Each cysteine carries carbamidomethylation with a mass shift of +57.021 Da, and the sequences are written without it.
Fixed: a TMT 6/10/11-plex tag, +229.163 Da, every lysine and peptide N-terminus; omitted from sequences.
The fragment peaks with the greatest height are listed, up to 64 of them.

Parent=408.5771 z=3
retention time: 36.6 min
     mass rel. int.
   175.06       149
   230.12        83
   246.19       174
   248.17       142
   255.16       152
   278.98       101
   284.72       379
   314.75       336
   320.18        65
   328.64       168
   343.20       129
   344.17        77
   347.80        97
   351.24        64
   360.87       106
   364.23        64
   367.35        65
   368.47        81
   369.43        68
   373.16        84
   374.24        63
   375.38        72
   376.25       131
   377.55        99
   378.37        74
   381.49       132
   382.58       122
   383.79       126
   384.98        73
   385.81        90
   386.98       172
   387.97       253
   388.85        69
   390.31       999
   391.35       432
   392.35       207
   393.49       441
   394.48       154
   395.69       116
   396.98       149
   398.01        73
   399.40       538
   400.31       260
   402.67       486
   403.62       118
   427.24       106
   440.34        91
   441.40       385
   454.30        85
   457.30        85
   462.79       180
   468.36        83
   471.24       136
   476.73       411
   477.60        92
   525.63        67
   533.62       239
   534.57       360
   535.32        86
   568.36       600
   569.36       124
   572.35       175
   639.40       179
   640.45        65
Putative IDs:
  RAQAPQAPR - confident
Formula: C49[13C]4H91N18[15N]O14
Matched intensity: 31%
Bonds covered: 7 of 8
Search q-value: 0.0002
From protein: Histone-lysine N-methyltransferase 2B (KMT2B, Q9UMN6)
Protein positions: 199-207
Species: Homo sapiens
Neutral mass: 1222.709 Da
Peak annotations:
- 175.06: y1 +R
- 343.20: y3 +AP
- 471.24: y4 +Q
- 568.36: y5 +P
- 284.72: y5++
- 639.40: y6 +A
- 457.30: b2 +RA
- 328.64: b4++ +QA
- 377.55: b5++ +P
- 441.40: b6++ +Q
- 476.73: b7++ +A
- 525.63: b8++ +P
- 440.34: b2-NH3
- 402.67: prec-H2O+++
- 569.36: y5 M+1
- 640.45: y6 M+1

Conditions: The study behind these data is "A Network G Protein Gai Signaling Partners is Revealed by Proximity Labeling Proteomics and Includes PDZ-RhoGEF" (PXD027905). The biological material was derived from Homo sapiens. The digest was prepared with trypsin. Fragmentation: CID; instrument: Orbitrap Fusion. The fragment scans are low resolution (about ±0.5 m/z).